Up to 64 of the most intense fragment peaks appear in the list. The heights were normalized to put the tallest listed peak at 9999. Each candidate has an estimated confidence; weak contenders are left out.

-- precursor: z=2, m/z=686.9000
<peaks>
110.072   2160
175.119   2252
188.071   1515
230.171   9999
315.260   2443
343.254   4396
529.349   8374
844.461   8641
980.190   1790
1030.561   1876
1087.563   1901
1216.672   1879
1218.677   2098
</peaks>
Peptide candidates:
* [TMT6plex]-LSVEADIAGLR - 90%
PTMs: a TMT 6/10/11-plex tag on the N-terminus; Chemical formula: C57[13C]4H106N15[15N]O19; Monoisotopic mass: 1371.7925 Da; Share of listed intensity explained: 77%; Bonds covered: 4 of 10
Ion assignments:
175.119 → y1 +R
1030.561 → y10
343.254 → b1 +[TMT6plex]-L
529.349 → b3 +SV
844.461 → b6 +EAD
315.260 → a1
230.171 → cleaved tag

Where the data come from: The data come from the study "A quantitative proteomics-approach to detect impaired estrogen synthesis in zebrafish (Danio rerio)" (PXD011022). Organism(s): Danio rerio. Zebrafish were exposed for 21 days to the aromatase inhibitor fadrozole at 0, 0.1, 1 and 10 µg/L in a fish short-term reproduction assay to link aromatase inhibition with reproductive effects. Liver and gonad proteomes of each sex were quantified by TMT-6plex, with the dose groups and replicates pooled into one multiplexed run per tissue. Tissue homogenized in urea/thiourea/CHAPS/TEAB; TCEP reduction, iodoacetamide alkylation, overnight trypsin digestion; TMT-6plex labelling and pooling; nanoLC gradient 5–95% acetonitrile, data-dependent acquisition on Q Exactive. Recorded for this sample: material: liver; time: 21 days exposure. The digest was prepared with trypsin. The data come from Q Exactive.